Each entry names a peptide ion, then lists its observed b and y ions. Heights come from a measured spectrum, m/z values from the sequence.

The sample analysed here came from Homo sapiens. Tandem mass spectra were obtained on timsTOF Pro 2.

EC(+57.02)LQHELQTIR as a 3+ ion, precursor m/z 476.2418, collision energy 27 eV
288.203 58 y_2
389.251 62 y_3
448.751 100 y_7^2
517.309 46 y_4
569.322 66 y_9^2
630.393 68 y_5
649.338 50 y_10^2
759.436 29 y_6
896.495 28 y_7
1024.553 43 y_8

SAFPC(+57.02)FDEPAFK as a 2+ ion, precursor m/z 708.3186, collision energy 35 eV
365.218 51 y_3
462.271 100 y_4
591.314 56 y_5
706.341 73 y_6
710.297 38 b_6
853.409 93 y_7
1013.440 25 y_8
1110.492 76 y_9
1257.561 28 y_10

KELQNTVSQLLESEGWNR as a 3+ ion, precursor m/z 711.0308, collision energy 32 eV
407.227 41 b_7^2
475.241 82 y_3
499.287 94 b_4
514.772 89 b_9^2
532.263 74 y_4
571.314 100 b_10^2
627.856 93 b_11^2
659.823 87 y_11^2
661.305 52 y_5
692.378 62 b_12^2
714.378 80 b_6
748.337 99 y_6
813.446 49 b_7
877.380 52 y_7
900.479 7 b_8
990.464 56 y_8
1028.537 38 b_9
1103.548 7 y_9
1141.621 70 b_10
1318.639 26 y_11

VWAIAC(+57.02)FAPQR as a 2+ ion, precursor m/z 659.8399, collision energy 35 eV
286.155 77 b_2
471.267 68 y_4
618.336 40 y_5
778.366 69 y_6
849.404 100 y_7
919.449 58 b_8
962.488 81 y_8
1033.525 57 y_9
1219.604 57 y_10

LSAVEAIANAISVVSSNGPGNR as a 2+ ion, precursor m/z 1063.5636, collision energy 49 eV
371.229 59 b_4
443.236 19 y_4
500.271 17 b_5
571.309 70 b_6
684.393 52 b_7
755.430 44 b_8
788.365 100 y_8
869.473 22 b_9
887.433 100 y_9
940.510 19 b_10
986.501 65 y_10
1053.594 86 b_11
1073.533 62 y_11
1186.617 7 y_12
1338.763 38 b_14
1442.735 54 y_15

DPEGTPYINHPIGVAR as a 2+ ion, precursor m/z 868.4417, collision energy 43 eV
399.151 69 b_4
500.199 37 b_5
515.330 32 y_5
597.251 45 b_6
612.383 100 y_6
749.442 14 y_7
760.315 56 b_7
863.485 36 y_8
987.442 24 b_9
1139.632 28 y_10
1236.685 36 y_11